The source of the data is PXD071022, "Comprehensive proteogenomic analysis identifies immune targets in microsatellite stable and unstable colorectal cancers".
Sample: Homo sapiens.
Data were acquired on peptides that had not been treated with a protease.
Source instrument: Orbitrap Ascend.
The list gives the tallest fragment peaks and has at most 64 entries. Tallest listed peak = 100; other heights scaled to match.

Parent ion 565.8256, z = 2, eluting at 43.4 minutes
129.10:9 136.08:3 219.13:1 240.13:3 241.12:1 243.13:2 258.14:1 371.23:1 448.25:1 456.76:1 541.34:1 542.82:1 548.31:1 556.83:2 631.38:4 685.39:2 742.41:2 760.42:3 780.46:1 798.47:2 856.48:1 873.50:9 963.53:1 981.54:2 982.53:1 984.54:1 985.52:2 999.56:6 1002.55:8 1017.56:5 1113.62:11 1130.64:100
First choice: KELEGKINSL
Certainty: secure, 99%
Molecular formula: C49H87N13O17 | Error: +2.1 ppm | Cleavages seen: 8 of 9 | From protein: GRIP and coiled-coil domain-containing protein 2 (GCC2, Q8IWJ2) | Taxon: Homo sapiens | Neutral mass: 1129.637 Da
Peak annotations: 1130.64 p, 873.50 y8, 1002.55 y9, 999.56 b9, 631.38 y6, 240.13 b2-18, 760.42 y7, 981.54 b9-18, 742.41 y7-18, 685.39 b6, 798.47 b7, 985.52 y9-17, 219.13 y2, 780.46 b7-18, 984.54 y9-18, 982.53 b9-17, 856.48 y8-17, 448.25 b8-17^2+, 371.23 b3, 258.14 b2, 456.76 b8^2+, 241.12 b2-17